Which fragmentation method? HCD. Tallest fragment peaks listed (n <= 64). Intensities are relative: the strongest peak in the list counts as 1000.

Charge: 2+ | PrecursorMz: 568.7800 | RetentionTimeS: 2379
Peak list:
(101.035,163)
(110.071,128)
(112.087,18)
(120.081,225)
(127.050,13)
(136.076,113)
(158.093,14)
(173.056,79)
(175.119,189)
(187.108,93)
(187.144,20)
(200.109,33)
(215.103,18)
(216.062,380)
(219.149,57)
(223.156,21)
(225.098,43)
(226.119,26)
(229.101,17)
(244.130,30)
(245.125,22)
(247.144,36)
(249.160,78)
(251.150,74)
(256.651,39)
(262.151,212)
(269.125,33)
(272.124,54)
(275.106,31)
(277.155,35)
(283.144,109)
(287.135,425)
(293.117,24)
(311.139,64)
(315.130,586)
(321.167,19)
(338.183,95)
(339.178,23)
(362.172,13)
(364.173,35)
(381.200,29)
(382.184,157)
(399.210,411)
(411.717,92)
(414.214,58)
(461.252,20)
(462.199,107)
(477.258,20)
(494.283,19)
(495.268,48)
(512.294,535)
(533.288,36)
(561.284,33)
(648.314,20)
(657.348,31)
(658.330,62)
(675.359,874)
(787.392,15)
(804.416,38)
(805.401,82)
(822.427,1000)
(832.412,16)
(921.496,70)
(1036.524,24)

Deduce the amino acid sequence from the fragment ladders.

Since the precursor at m/z 568.7800 has charge 2+, its neutral mass is 1135.545 Da.

y series, C-terminal end first, starting from the mass of water plus a proton (19.018):
y1 175.119: +156.101 = R
y2 262.151: +87.032 = S
y3 399.210: +137.059 = H
y4 512.294: +113.084 = L/I
y5 675.359: +163.065 = Y
y6 822.427: +147.068 = F
y7 921.496: +99.069 = V
y8 1036.524: +115.028 = D
Difference between MH+ and the last y ion: 100.03 = G with the terminal +43.01

From a start of one proton (1.007), the b ions read from the N-terminal end:
b1 101.035: +100.028 = G with the terminal +43.01
b2 216.062: +115.027 = D
b3 315.130: +99.068 = V
b4 462.199: +147.069 = F

The matching peptide is [Carbamyl]-GDVFYLHSR; 1135.541 Da is its calculated mass. The ladders do not distinguish L from I.

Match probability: 0.99
Peak annotations: 822.427 -> y(6), 675.359 -> y(5), 315.130 -> b(3), 512.294 -> y(4), 287.135 -> a(3), 399.210 -> y(3), 216.062 -> b(2), 120.081 -> Imm-F, 262.151 -> y(2), 175.119 -> y(1), 101.035 -> b(1), 382.184 -> y(3)-NH3, 110.071 -> Imm-H, 136.076 -> Imm-Y, 283.144 -> int. FY-CO, 462.199 -> b(4), 338.183 -> y(5)²⁺, 187.108 -> int. DV-CO, 411.717 -> y(6)²⁺, 805.401 -> y(6)-NH3, 249.160 -> int. YL-CO, 251.150 -> int. LH, 921.496 -> y(7), 311.139 -> int. FY, 658.330 -> y(5)-NH3, 414.214 -> int. YLH, 219.149 -> int. VF-CO, 495.268 -> y(4)-NH3, 225.098 -> int. HS, 256.651 -> y(4)²⁺, 804.416 -> y(6)-H2O, 247.144 -> int. VF, 277.155 -> int. YL, 561.284 -> int. FYLH, 657.348 -> y(5)-H2O, 381.200 -> y(3)-H2O, 1036.524 -> y(8), 245.125 -> y(2)-NH3, 223.156 -> int. LH-CO, 461.252 -> y(7)²⁺, 494.283 -> y(4)-H2O, 215.103 -> int. DV, 112.087 -> Imm-R-NH3, 158.093 -> y(1)-NH3, 362.172 -> int. DVF